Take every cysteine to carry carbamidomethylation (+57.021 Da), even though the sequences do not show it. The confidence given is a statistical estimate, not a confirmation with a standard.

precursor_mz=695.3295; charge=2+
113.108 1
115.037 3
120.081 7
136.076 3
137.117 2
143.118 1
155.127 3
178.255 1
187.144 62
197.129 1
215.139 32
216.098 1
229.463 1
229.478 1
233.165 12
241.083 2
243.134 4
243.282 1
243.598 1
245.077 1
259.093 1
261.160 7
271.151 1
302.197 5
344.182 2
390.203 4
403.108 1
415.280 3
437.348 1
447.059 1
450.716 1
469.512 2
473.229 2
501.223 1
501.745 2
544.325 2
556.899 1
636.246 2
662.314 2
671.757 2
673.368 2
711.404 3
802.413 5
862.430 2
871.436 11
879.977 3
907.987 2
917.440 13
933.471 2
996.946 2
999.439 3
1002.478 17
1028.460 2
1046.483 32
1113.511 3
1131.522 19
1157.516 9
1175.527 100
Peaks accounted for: imm(F) at 120.081 | y1-H2O at 137.117 | y1 at 155.127 | a2 at 187.144 | b2-H2O at 197.129 | b2 at 215.139 | int. LF-CO at 233.165 | int. EE-H2O at 241.083 | int. LE at 243.134 | int. ED at 245.077 | int. EE at 259.093 | int. LF at 261.160 | y2 at 302.197 | b3 at 344.182 | int. ELF at 390.203 | y3 at 415.280 | b4 at 473.229 | int. EEEL at 501.223 | y4 at 544.325 | y5 at 673.368 | y6 at 802.413 | y7 at 917.440 | y8 at 1046.483 | y9-H2O at 1157.516 | y9 at 1175.527
Peptide call: TLEEDEEELFK(+8) - near certain
Modified residues: a heavy SILAC label on K11
Precursor error: +0.4 ppm
Explained intensity: 76%
Bond coverage: 9 of 10
Source protein: Ran-specific GTPase-activating protein (RANBP1, P43487)
Protein's organism: Homo sapiens
Order not shown by the fragments: T1-L2

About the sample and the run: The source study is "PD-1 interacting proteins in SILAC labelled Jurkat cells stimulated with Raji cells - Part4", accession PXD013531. Taxon: Homo sapiens. Recorded for this sample: strain: Jurkat T cells with heavy-labelled Raji B cells; material: PD-1-OST affinity-purified complexes from cell lysate; extract: Strep-Tactin affinity purification. The digest was prepared with trypsin. Acquisition instrument: Orbitrap Fusion Lumos. Fragments with a clear isotope pattern were recalculated as singly charged ions.